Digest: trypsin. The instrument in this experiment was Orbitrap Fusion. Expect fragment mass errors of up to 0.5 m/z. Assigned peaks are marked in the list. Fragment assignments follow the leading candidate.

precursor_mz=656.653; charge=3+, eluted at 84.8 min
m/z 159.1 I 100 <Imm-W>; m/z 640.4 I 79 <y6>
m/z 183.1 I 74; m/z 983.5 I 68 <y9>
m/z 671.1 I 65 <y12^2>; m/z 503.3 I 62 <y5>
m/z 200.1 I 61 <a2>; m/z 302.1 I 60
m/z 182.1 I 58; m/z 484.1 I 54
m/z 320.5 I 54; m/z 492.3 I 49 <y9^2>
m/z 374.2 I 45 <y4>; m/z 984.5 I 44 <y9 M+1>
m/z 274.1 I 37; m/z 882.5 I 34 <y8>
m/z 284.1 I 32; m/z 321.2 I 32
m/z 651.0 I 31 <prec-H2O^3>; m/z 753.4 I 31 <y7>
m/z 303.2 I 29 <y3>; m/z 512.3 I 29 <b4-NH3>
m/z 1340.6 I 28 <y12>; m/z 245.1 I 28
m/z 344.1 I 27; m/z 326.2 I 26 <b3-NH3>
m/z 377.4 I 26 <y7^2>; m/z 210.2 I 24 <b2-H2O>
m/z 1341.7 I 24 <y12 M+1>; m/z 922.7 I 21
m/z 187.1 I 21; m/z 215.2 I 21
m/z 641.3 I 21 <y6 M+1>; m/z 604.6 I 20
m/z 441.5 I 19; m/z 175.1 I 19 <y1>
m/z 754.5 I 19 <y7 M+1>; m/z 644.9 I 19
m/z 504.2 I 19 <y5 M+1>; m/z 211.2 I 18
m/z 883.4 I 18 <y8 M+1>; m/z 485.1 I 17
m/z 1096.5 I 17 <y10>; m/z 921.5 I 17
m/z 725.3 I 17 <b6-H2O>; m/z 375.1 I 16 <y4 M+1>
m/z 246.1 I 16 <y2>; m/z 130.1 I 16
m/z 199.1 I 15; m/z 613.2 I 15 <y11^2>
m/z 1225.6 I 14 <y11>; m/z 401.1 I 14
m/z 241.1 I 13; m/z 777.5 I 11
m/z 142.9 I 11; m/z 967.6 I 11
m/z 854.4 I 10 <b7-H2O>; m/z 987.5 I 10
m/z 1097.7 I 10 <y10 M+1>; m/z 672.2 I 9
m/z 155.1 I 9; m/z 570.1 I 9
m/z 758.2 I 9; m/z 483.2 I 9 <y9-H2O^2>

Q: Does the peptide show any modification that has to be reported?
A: No, there is none to report.

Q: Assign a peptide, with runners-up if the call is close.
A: QVDWVDEITELHEAGAR (prob. 0.99)